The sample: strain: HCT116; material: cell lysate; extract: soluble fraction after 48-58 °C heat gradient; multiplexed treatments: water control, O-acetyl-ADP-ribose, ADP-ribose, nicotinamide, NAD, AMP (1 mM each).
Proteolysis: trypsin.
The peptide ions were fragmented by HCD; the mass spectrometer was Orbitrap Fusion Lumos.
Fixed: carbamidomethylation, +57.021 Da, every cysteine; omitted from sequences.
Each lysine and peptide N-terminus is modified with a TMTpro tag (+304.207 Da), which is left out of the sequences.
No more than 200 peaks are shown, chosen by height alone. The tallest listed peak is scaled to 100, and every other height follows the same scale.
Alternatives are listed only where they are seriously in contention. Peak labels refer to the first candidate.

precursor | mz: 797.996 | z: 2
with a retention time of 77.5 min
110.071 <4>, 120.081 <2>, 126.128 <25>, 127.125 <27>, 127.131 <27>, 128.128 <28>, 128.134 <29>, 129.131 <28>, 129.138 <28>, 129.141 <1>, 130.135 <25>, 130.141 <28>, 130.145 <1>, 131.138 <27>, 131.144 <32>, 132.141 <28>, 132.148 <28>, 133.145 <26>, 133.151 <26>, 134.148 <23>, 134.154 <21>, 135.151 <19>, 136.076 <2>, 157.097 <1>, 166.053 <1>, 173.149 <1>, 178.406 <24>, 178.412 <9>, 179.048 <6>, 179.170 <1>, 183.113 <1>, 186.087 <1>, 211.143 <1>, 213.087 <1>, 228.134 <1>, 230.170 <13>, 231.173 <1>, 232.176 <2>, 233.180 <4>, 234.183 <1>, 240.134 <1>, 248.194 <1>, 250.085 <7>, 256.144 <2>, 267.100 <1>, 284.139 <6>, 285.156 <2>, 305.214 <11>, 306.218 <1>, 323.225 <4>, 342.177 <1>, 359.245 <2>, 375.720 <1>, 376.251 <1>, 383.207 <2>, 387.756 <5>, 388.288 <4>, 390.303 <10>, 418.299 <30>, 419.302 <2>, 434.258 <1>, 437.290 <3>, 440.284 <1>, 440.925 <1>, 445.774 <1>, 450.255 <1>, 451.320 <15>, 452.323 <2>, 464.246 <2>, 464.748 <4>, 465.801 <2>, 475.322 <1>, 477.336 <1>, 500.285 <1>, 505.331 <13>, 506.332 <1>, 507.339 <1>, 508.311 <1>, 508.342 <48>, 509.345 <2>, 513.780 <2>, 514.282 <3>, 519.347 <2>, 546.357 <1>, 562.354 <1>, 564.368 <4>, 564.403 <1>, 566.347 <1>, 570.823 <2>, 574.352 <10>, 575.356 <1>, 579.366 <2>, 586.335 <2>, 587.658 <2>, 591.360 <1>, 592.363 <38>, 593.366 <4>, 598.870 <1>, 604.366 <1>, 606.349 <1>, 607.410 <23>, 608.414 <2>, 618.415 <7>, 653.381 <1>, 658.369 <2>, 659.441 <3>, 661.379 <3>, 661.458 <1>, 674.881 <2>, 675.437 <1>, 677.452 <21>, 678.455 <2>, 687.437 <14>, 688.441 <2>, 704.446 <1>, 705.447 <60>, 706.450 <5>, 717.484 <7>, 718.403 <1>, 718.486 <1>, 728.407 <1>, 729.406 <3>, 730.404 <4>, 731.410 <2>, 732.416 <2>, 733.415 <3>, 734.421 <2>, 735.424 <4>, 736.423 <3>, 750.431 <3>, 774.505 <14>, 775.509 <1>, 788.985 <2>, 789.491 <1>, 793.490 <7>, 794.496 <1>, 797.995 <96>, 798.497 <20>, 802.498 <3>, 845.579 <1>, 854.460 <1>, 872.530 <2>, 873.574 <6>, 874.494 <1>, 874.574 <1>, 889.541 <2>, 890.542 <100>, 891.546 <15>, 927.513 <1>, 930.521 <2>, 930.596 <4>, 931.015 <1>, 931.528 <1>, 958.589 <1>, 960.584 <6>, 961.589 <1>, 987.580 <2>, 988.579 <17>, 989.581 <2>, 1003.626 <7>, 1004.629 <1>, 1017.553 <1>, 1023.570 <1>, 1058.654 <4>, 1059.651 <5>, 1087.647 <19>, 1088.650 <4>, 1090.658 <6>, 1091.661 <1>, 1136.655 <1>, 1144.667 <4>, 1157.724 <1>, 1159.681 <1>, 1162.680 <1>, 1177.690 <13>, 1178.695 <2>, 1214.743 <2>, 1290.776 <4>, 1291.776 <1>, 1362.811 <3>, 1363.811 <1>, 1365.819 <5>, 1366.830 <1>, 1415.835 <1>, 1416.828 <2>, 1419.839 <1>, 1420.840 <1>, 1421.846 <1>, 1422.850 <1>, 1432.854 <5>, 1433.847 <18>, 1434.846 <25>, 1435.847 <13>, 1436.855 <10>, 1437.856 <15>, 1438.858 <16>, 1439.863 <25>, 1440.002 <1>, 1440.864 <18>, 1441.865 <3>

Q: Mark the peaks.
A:
451.32: y1
508.34: y2
607.41: y3
793.49: y4
890.54: y5
445.77: y5^2
1003.63: y6
1090.66: y7
1177.69: y8
418.30: b1
505.33: b2
592.36: b3
705.45: b4
802.50: b5
988.58: b6
1087.65: b7
1144.67: b8
1159.68: y8-H2O
574.35: b3-H2O
687.44: b4-H2O
390.30: a1
477.34: a2
564.37: a3
677.45: a4
774.51: a5
960.58: a6
1059.65: a7
788.99: p-H2O^2
798.00: p^2
157.10: int. VG
211.14: int. LP
256.14: int. PW-CO
284.14: int. PW
383.21: int. PWV
305.21: whole tag
126.13: reporter ion
127.13: reporter ion
127.13: reporter ion
128.13: reporter ion
128.13: reporter ion
129.13: reporter ion
129.14: reporter ion
129.14: reporter ion
130.14: reporter ion
130.14: reporter ion
130.15: reporter ion
131.14: reporter ion
131.14: reporter ion
132.14: reporter ion
132.15: reporter ion
133.15: reporter ion
133.15: reporter ion
134.15: reporter ion
134.15: reporter ion
135.15: reporter ion
306.22: whole tag M+1
419.30: b1 M+1
452.32: y1 M+1
506.33: b2 M+1
509.35: y2 M+1
575.36: b3-H2O M+1
593.37: b3 M+1
608.41: y3 M+1
678.46: a4 M+1
688.44: b4-H2O M+1
706.45: b4 M+1
775.51: a5 M+1
789.49: p-H2O^2 M+1
794.50: y4 M+1
798.50: p^2 M+1
891.55: y5 M+1
961.59: a6 M+1
989.58: b6 M+1
1004.63: y6 M+1
1088.65: b7 M+1
1091.66: y7 M+1
1178.70: y8 M+1

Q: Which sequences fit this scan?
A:
1. LSSLPWVGK (0.99)

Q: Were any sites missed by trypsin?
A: No, none.

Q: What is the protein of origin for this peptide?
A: Nuclear cap-binding protein subunit 1 (NCBP1, Q09161), residues 174 to 182.

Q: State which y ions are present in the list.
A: y1, y2, y3, y4, y5, y6, y7 and y8.

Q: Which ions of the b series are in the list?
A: b1, b2, b3, b4, b5, b6, b7 and b8.